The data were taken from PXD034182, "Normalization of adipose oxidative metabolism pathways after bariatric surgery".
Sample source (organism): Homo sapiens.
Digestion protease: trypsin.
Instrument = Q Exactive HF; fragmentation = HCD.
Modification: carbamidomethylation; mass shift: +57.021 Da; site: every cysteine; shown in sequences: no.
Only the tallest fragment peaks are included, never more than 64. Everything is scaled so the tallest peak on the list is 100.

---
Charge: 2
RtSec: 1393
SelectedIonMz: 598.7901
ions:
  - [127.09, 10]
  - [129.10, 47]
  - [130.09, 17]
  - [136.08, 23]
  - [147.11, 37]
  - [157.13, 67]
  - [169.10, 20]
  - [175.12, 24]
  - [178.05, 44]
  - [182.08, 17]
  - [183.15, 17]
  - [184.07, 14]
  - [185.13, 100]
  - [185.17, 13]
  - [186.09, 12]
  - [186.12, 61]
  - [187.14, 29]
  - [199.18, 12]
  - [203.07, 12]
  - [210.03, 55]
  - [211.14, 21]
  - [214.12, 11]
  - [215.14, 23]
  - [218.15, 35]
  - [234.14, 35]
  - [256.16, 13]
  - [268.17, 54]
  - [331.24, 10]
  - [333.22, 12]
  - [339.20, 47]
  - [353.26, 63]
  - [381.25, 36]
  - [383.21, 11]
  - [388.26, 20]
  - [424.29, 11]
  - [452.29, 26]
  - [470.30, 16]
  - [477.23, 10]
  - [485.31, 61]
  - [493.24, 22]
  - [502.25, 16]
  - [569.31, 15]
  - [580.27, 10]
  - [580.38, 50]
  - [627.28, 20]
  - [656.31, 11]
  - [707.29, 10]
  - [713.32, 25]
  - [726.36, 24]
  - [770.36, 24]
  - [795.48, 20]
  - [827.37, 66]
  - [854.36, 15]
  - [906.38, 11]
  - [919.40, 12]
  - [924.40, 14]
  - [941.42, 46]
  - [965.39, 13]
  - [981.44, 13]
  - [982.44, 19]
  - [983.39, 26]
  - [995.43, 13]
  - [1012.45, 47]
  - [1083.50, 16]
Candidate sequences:
#1 LAANGGGYCVSK	secure
Mods: only the fixed ones
Backbone bonds with an ion: 10 of 11
Order not fixed by the main ion series: none
Peak annotations: [(147.11, "y1"), (234.14, "y2"), (333.22, "y3"), (493.24, "y4"), (656.31, "y5"), (770.36, "y7"), (827.37, "y8"), (941.42, "y9"), (1012.45, "y10"), (1083.50, "y11"), (185.13, "b2"), (256.16, "b3"), (129.10, "y1-H2O"), (130.09, "y1-NH3"), (924.40, "y9-NH3"), (995.43, "y10-NH3"), (157.13, "a2"), (136.08, "immonium Y")]